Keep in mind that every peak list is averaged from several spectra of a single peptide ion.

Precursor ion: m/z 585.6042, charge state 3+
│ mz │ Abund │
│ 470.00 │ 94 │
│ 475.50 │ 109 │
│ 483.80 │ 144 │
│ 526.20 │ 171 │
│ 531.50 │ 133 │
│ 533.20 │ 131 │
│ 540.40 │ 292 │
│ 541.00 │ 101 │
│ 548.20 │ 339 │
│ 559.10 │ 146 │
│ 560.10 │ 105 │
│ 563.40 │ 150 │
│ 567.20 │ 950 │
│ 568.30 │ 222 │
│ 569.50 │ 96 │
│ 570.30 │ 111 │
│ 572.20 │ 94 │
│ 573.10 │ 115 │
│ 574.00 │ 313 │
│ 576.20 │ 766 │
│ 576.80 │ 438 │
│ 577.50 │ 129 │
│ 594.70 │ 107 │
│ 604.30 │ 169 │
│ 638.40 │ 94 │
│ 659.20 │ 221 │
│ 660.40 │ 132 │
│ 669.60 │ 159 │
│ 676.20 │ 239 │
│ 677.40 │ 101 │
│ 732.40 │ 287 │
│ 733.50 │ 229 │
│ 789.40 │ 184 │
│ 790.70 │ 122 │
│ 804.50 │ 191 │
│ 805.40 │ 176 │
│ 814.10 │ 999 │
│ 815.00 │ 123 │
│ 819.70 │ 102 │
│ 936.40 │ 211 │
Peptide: KYSTSHDFLQEEDR
How sure: 99%
Also possible: none
Calculated mass: 1753.7907 Da
Explained intensity: 51%
Bonds covered: 9 of 13
From protein: Vacuolar protein sorting-associated protein 55 (vps55, Q9UUH1)
Protein positions: 52-65
Order taken from the database: S3-T4, E11-R14
Peak identities:
| m/z | ion |
|---|---|
| 814.10 | y13++ |
| 567.20 | b5+ |
| 548.20 | y4+ |
| 540.40 | b9++ |
| 732.40 | y12++ |
| 676.20 | y5+ |
| 568.30 | b5+ M+1 |
| 659.20 | y5-NH3+ |
| 936.40 | y7+ |
| 789.40 | y6+ |
| 526.20 | y8++ |
| 604.30 | b10++ |
| 483.80 | b8++ |
| 594.70 | y9++ |
| 638.40 | y10++ |

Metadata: Taxon: Schizosaccharomyces pombe. Fragmentation was done with CID. Expect fragment mass errors of up to 0.5 m/z.